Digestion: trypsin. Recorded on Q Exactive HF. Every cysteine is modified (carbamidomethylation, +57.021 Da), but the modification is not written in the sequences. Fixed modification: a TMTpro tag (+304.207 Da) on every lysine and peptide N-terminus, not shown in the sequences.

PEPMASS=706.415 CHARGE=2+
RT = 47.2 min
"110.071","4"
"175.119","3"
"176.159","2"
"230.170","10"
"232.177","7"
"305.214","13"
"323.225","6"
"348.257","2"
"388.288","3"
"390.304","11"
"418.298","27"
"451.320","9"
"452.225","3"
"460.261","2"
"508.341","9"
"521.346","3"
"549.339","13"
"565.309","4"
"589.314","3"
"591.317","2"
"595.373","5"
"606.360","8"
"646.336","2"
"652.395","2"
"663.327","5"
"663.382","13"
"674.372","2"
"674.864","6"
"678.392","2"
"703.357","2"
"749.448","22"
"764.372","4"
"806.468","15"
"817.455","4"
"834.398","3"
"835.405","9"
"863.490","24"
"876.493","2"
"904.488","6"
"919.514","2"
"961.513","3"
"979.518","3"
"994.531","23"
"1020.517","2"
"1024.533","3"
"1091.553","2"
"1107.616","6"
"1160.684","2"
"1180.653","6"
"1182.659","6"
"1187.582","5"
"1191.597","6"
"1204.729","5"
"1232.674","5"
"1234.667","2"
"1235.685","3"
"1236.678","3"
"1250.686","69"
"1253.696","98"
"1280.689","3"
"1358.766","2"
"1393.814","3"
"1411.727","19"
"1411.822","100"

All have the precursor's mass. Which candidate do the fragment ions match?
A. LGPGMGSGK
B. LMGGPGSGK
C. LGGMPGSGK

Choose B, LMGGPGSGK. Compare the matched b and y ions: 9 for A, 15 for B and 11 for C.

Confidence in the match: almost certain, 99%
Ion assignments:
  451.320 y1
  508.341 y2
  595.373 y3
  652.395 y4
  749.448 y5
  806.468 y6
  863.490 y7
  994.531 y8
  418.298 b1
  549.339 b2
  606.360 b3
  663.382 b4
  817.455 b6
  904.488 b7
  961.513 b8
  390.304 a1
  521.346 a2
  876.493 a7
  1411.822 precursor
  305.214 whole tag